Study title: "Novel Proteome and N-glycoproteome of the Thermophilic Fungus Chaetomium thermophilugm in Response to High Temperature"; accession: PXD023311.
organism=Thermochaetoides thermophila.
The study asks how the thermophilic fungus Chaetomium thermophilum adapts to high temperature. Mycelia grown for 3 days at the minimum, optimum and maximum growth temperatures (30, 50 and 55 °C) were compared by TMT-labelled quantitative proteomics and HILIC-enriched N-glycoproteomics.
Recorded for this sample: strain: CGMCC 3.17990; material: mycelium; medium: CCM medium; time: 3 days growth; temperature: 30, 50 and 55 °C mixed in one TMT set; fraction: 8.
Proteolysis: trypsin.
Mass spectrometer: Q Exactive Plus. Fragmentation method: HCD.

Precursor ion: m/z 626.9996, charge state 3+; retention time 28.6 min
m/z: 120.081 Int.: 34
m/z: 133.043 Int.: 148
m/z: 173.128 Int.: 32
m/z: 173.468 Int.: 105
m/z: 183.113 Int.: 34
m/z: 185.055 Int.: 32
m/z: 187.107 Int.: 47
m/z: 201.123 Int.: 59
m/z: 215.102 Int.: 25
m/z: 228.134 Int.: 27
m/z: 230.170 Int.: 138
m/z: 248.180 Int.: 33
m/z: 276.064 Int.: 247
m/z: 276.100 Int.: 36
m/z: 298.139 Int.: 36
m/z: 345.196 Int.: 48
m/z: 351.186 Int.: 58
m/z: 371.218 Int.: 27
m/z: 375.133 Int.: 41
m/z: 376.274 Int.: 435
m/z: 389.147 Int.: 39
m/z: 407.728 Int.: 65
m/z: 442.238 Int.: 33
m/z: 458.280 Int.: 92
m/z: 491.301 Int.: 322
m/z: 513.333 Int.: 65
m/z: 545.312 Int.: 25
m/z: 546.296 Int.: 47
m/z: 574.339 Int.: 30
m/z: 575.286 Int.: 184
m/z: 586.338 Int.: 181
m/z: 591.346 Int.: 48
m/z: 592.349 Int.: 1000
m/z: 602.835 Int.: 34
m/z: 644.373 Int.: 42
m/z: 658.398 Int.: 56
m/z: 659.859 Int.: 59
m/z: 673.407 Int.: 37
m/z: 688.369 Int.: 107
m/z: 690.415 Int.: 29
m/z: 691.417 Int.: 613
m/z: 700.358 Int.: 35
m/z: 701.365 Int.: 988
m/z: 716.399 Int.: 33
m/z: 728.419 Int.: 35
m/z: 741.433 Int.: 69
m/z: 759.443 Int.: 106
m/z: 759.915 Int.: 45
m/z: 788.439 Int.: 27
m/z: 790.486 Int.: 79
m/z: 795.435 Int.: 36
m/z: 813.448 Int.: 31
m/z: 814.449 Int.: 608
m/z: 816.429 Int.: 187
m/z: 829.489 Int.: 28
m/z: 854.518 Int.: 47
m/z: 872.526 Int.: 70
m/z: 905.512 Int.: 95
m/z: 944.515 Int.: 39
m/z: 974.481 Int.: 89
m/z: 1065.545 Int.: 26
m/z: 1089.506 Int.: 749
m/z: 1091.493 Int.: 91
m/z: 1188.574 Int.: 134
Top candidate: (tmt)-DLQDLC(cam)DVVTDK(tmt) [almost certain]
Mods: a TMT 6/10/11-plex tag on the N-terminus, carbamidomethylation on C6 and a TMT 6/10/11-plex tag on K12 | Chemical formula: C74[13C]8H137N17[15N]2O28S | Calculated mass: 1877.9810 Da | Explained intensity: 75% | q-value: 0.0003 | Source protein: DNA-directed RNA polymerase-like protein (CTHT_0023150, G0S4Q4) | Protein positions: 136-147 | Measured neutral mass: 1877.977 Da
Identified fragments:
m/z: 120.081 Int.: 34 ?
m/z: 133.043 Int.: 148 immonium C(cam)
m/z: 173.128 Int.: 32 internal-VT-CO
m/z: 173.468 Int.: 105 ?
m/z: 183.113 Int.: 34 internal-VT-H2O
m/z: 185.055 Int.: 32 ?
m/z: 187.107 Int.: 47 internal-DV-CO
m/z: 201.123 Int.: 59 internal-VT
m/z: 215.102 Int.: 25 internal-DV
m/z: 228.134 Int.: 27 ?
m/z: 230.170 Int.: 138 whole tag
m/z: 248.180 Int.: 33 ?
m/z: 276.064 Int.: 247 internal-C(cam)D
m/z: 276.100 Int.: 36 ?
m/z: 298.139 Int.: 36 ?
m/z: 345.196 Int.: 48 b(1)
m/z: 351.186 Int.: 58 ?
m/z: 371.218 Int.: 27 ?
m/z: 375.133 Int.: 41 internal-C(cam)DV
m/z: 376.274 Int.: 435 y(1)
m/z: 389.147 Int.: 39 internal-DLC(cam)
m/z: 407.728 Int.: 65 ?
m/z: 442.238 Int.: 33 ?
m/z: 458.280 Int.: 92 b(2)
m/z: 491.301 Int.: 322 y(2)
m/z: 513.333 Int.: 65 ?
m/z: 545.312 Int.: 25 ?
m/z: 546.296 Int.: 47 ?
m/z: 574.339 Int.: 30 y(3)-H2O
m/z: 575.286 Int.: 184 ?
m/z: 586.338 Int.: 181 b(3)
m/z: 591.346 Int.: 48 ?
m/z: 592.349 Int.: 1000 y(3)
m/z: 602.835 Int.: 34 ?
m/z: 644.373 Int.: 42 ?
m/z: 658.398 Int.: 56 ?
m/z: 659.859 Int.: 59 ?
m/z: 673.407 Int.: 37 y(4)-H2O
m/z: 688.369 Int.: 107 ?
m/z: 690.415 Int.: 29 ?
m/z: 691.417 Int.: 613 y(4)
m/z: 700.358 Int.: 35 ?
m/z: 701.365 Int.: 988 b(4)
m/z: 716.399 Int.: 33 ?
m/z: 728.419 Int.: 35 ?
m/z: 741.433 Int.: 69 ?
m/z: 759.443 Int.: 106 ?
m/z: 759.915 Int.: 45 ?
m/z: 788.439 Int.: 27 ?
m/z: 790.486 Int.: 79 y(5)
m/z: 795.435 Int.: 36 ?
m/z: 813.448 Int.: 31 ?
m/z: 814.449 Int.: 608 b(5)
m/z: 816.429 Int.: 187 ?
m/z: 829.489 Int.: 28 ?
m/z: 854.518 Int.: 47 ?
m/z: 872.526 Int.: 70 ?
m/z: 905.512 Int.: 95 y(6)
m/z: 944.515 Int.: 39 ?
m/z: 974.481 Int.: 89 b(6)
m/z: 1065.545 Int.: 26 y(7)
m/z: 1089.506 Int.: 749 b(7)
m/z: 1091.493 Int.: 91 ?
m/z: 1188.574 Int.: 134 b(8)